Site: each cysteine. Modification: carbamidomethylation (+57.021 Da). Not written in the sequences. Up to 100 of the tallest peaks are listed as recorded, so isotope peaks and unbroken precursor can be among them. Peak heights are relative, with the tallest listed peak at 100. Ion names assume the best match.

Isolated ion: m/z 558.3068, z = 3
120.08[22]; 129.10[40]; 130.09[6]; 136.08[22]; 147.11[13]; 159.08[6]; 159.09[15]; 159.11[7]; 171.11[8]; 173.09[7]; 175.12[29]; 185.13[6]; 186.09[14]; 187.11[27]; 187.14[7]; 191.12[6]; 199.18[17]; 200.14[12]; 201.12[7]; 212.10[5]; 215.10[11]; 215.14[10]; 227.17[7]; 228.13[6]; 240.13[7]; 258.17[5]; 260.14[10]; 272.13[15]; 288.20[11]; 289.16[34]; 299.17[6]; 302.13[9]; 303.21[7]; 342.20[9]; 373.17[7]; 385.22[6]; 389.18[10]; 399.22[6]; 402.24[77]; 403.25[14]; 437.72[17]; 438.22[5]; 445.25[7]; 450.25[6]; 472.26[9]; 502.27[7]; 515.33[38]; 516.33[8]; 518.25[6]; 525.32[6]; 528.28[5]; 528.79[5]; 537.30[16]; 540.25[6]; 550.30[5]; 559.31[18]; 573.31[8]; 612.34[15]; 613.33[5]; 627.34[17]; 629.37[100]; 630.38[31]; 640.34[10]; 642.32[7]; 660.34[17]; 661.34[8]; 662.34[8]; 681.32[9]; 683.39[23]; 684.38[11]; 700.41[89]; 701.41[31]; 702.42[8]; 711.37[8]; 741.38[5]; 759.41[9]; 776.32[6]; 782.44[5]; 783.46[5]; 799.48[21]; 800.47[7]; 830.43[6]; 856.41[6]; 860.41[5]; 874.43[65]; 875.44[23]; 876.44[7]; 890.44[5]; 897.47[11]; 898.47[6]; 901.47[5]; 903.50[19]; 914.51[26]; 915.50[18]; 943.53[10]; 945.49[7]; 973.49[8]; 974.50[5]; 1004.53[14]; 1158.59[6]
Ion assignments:
y1 175.12
y2 289.16
y3 402.24
y4 515.33
y4(2+) 258.17
y5 629.37
y6 700.41
y7 799.48
y8 914.51
b2 260.14
b3 389.18
b4 502.27
b5 573.31
b6 660.34
b7 759.41
b8 874.43
b8(2+) 437.72
b9 973.49
b11 1158.59
y2-NH3 272.13
y3-NH3 385.22
y5-NH3 612.34
y6-NH3 683.39
y7-NH3 782.44
y8-NH3 897.47
b3-H2O(2+) 186.09
b6-H2O 642.32
b8-H2O 856.41
AS internal 159.08
SV-CO internal 159.11
VA internal 171.11
IA internal 185.13
SV internal 187.11
LI-CO internal 199.18
NL-CO internal 200.14
VD internal 215.10
LI internal 227.17
NL internal 228.13
ANL internal 299.17
SVD internal 302.13
ASVD internal 373.17
y3 13C 403.25
b8(2+) 13C 438.22
y4 13C 516.33
y5 13C 630.38
b6 13C 661.34
y6-NH3 13C 684.38
y6 13C 701.41
y6 13C2 702.42
y7 13C 800.47
b8 13C 875.44
b8 13C2 876.44
y8-NH3 13C 898.47
b9 13C 974.50
Assignment: MKEIASVDVANLINR
ID confidence: 0.95
Other possibilities: none found
Modified residues: none; Theoretical neutral mass: 1671.8978 Da; Matched intensity: 68%; Bond coverage: 13 of 14; Protein match: Response regulator aspartate phosphatase (BATR1942_09930, A0ABN3ZBF2); Position in protein: 1-15; Taxon: Bacillus atrophaeus

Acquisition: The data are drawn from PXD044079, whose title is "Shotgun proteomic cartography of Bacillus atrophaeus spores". Derived from Bacillus atrophaeus ATCC 9372. Sample details: strain: ATCC 9372; material: spores; extract: SDS-PAGE single band, trypsin digest. The proteins had been digested by trypsin. The instrument used was Q Exactive HF.